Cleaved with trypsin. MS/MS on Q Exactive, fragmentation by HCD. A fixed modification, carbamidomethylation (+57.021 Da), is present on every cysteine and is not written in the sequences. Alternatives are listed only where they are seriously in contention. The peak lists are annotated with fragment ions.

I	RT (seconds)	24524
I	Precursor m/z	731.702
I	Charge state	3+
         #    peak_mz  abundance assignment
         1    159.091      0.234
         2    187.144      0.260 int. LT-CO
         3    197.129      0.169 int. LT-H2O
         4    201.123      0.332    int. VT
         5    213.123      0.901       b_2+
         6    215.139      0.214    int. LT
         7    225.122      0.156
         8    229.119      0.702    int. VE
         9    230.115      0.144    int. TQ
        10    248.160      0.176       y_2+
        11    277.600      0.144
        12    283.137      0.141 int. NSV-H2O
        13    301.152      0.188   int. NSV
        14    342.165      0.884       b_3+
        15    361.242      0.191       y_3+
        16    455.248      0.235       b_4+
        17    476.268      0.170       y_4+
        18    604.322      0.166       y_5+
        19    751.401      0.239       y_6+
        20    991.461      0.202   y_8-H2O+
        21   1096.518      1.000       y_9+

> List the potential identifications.
[+42.0106]-AVELNSVTQISEEFQDLTK, 99%

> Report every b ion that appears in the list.
b2, b3 and b4.

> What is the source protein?
Transmembrane protein 120 homolog (TRIADDRAFT_59815, B3S6I3, Trichoplax adhaerens), residues 2 to 20.

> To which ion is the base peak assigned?
It is y_9+ at m/z 1096.518: the last 9 residues (SEEFQDLTK), charge 1+.

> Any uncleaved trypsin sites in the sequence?
It has none.